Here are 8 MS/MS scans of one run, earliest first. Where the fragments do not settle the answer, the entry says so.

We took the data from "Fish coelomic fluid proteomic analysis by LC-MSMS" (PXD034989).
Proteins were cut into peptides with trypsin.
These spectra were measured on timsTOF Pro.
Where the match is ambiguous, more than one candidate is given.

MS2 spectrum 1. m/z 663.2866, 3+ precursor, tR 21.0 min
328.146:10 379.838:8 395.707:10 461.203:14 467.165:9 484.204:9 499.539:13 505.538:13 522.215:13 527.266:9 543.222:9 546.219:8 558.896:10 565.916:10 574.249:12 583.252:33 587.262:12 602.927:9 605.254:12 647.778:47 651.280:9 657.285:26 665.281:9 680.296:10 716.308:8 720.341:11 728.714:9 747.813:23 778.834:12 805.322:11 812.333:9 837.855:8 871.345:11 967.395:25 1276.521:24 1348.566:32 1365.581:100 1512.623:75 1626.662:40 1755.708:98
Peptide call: HTAVSSHSC(cam)PTEAM(ox)NELT (0.90)
Theoretical neutral mass: 1986.8411 Da; Precursor error: -1.6 ppm; Cleavages seen: 8 of 17
Labelled peaks:
- b13, 1365.581
- b16, 1755.708
- b14, 1512.623
- b12++, 647.778
- b15, 1626.662
- b11++, 583.252
- parent-H2O+++, 657.285
- b9, 967.395
- b12-H2O, 1276.521
- b14-H2O++, 747.813
- b11-H2O++, 574.249
- y5-H2O, 605.254
- b15-NH3++, 805.322
- b7, 720.341
- b9++, 484.204
- PTEAM(ox) internal, 546.219

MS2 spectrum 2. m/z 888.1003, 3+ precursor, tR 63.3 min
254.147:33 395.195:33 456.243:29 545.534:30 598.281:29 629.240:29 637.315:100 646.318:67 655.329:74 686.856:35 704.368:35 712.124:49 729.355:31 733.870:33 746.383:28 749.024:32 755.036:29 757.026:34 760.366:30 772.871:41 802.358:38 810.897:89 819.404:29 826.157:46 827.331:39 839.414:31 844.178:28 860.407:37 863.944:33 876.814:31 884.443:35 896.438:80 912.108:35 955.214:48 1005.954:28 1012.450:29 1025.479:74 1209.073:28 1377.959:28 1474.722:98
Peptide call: TNLQNSLHVEATVTEEGTEITM(ox)TK (0.60) / another sequence or form (0.40)
Labelled peaks:
- b15-NH3++, 810.897
- y8, 896.438
- y9, 1025.479
- b12-NH3++, 646.318
- b13++, 704.368
- y3, 395.195
- y7, 839.414
- b15++, 819.404

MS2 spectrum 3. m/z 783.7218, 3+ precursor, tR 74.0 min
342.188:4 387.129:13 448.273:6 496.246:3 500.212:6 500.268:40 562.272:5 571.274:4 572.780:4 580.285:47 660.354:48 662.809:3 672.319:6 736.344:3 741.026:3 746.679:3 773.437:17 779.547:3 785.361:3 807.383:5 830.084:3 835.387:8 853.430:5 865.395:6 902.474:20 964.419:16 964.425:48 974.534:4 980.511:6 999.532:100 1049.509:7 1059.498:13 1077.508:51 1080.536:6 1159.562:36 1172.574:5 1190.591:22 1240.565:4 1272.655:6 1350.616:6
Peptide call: DLKSEDFELIC(cam)PELPDTTVK (0.90)
Theoretical neutral mass: 2348.1457 Da; Precursor error: -0.9 ppm; Cleavages seen: 9 of 19
Labelled peaks:
- y9, 999.532
- b9, 1077.508
- b8, 964.425
- y6, 660.354
- y10++, 580.285
- y9++, 500.268
- y10, 1159.562
- b10, 1190.591
- y8, 902.474
- y7, 773.437
- b9-H2O, 1059.498
- C(cam)PE internal, 387.129
- b7, 835.387
- a9, 1049.509
- y11, 1272.655
- b11, 1350.616
- y4, 448.273
- IC(cam)PE internal, 500.212
- b10-H2O, 1172.574
- a7, 807.383
- y10-H2O++, 571.274

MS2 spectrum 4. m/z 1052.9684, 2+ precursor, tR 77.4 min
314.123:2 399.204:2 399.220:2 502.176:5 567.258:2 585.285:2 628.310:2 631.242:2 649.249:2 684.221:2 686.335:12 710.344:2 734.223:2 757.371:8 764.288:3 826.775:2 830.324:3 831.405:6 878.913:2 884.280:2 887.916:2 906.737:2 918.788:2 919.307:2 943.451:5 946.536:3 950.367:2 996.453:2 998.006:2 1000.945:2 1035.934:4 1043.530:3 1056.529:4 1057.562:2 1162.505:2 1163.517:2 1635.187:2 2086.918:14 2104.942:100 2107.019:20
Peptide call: DSQNGFDDGIIWATWHSR (0.99)
Theoretical neutral mass: 2103.9399 Da; Precursor error: -8.4 ppm; Cleavages seen: 9 of 17
Labelled peaks:
- parent, 2104.942
- y5, 686.335
- y6, 757.371
- y7, 943.451
- y8, 1056.529
- b7, 764.288
- y15++, 887.916
- y15-H2O++, 878.913
- y3, 399.204
- y4, 585.285
- b11 M+1, 1163.517
- b6-H2O, 631.242
- b9-NH3, 919.307
- b6, 649.249
- b11, 1162.505

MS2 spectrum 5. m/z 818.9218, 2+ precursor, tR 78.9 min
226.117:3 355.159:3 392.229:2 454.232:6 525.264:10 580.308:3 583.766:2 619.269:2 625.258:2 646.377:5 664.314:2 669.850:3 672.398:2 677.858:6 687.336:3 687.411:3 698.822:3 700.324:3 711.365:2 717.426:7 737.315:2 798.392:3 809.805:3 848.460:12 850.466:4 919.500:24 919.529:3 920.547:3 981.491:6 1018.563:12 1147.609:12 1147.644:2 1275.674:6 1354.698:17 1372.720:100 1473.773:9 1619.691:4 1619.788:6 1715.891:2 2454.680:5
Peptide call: YTPQEVAMATVSALR (0.99)
Theoretical neutral mass: 1635.8290 Da; Precursor error: +0.0 ppm; Cleavages seen: 9 of 14
Labelled peaks:
- y13, 1372.720
- y9, 919.500
- y13-H2O, 1354.698
- y11, 1147.609
- y10, 1018.563
- y8, 848.460
- PQEVA internal, 525.264
- y14, 1473.773
- y7, 717.426
- y12, 1275.674
- y13-H2O++, 677.858
- PQEV internal, 454.232
- y6, 646.377
- b6-H2O, 700.324
- PQ internal, 226.117
- PQE internal, 355.159
- b5, 619.269

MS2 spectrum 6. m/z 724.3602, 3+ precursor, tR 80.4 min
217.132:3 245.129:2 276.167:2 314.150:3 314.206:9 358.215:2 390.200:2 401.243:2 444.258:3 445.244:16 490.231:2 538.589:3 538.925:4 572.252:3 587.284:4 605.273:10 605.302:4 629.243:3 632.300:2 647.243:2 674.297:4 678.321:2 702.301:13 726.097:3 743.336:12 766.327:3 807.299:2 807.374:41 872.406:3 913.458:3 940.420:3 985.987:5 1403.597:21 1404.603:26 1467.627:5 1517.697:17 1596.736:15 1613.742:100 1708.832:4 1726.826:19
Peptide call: SIIMLPIGGFDDGLHSQNEK (0.90)
Theoretical neutral mass: 2170.0729 Da; Precursor error: -6.5 ppm; Cleavages seen: 7 of 19
Labelled peaks:
- y15, 1613.742
- y15++, 807.374
- y13 M+1, 1404.603
- y13, 1403.597
- y16, 1726.826
- b4, 445.244
- y15-NH3, 1596.736
- y13++, 702.301
- y5, 605.273
- b3, 314.206
- y18++, 985.987
- y16-H2O, 1708.832
- y5-H2O, 587.284
- IM internal, 245.129
- IIM internal, 358.215
- y3, 390.200

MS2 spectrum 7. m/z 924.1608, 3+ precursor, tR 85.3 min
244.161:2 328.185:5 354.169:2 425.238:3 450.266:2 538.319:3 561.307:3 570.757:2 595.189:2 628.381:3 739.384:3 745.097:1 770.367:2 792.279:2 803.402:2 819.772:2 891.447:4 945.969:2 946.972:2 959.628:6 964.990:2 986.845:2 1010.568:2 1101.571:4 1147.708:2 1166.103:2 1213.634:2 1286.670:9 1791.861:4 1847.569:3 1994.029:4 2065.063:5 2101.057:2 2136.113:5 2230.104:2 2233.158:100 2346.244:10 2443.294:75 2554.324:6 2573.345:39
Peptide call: VVEPLPAALVRPDTTYQYEWVVPK (0.90)
Theoretical neutral mass: 2769.4742 Da; Precursor error: -4.9 ppm; Cleavages seen: 9 of 23
Labelled peaks:
- y19, 2233.158
- y21, 2443.294
- y20, 2346.244
- y22++, 1286.670
- y22-H2O, 2554.324
- y17, 2065.063
- y18, 2136.113
- b3, 328.185
- y14++, 891.447
- y16, 1994.029
- b4, 425.238
- y5, 628.381
- b5, 538.319
- PLPAA internal, 450.266
- y21-NH3++, 1213.634

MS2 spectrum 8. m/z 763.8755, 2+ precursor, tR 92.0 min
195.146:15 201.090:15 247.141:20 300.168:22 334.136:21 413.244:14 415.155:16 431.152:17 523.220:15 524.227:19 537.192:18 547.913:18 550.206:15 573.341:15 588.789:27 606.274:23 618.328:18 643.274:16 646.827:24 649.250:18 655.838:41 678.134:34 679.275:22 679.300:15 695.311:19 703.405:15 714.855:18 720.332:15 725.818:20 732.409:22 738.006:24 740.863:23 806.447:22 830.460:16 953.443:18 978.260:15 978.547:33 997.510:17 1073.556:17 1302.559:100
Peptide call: TDFDAFVLIWDGK (0.90)
Theoretical neutral mass: 1525.7453 Da; Precursor error: -5.8 ppm; Cleavages seen: 3 of 12
Labelled peaks:
- y11++, 655.838
- y11-H2O++, 646.827
- b6-H2O, 679.275
- y5, 618.328
- b5, 550.206